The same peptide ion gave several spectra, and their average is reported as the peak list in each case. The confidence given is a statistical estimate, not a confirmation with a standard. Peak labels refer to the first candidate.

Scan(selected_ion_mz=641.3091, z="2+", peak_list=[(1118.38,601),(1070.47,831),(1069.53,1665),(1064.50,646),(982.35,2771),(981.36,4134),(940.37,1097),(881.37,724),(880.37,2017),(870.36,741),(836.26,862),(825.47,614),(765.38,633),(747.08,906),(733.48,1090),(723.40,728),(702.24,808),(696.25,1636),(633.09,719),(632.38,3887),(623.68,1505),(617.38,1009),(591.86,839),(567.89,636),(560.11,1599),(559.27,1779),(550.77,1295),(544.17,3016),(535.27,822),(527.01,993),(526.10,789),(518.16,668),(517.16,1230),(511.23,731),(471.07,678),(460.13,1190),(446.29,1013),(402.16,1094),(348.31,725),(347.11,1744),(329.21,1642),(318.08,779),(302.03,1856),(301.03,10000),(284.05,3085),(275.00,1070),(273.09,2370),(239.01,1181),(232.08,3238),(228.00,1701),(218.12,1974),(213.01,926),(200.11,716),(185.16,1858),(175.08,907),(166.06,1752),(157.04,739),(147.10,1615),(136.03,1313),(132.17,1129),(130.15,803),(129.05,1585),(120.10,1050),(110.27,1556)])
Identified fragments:
| m/z | ion |
|---|---|
| 147.10 | y1 |
| 218.12 | y2 |
| 347.11 | y3 |
| 446.29 | y4 |
| 517.16 | y5 |
| 880.37 | y8 |
| 981.36 | y9 |
| 301.03 | b2 |
| 402.16 | b3 |
| 765.38 | b6 |
| 836.26 | b7 |
| 1064.50 | b9 |
| 129.05 | y1-H2O |
| 200.11 | y2-H2O |
| 329.21 | y3-H2O |
| 273.09 | a2 |
| 120.10 | immonium F |
| 881.37 | y8 iso1 |
| 982.35 | y9 iso1 |
Candidate peptides:
- YHTFTDAVEAK - 99%
Modifications: none; Formula: C58H84N14O19; Theoretical neutral mass: 1280.6037 Da; Bonds covered: 7 of 10

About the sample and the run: Material from Zea mays was analysed. The data were collected using HCD fragmentation. Fragment masses are of low resolution, good to about 0.5 m/z.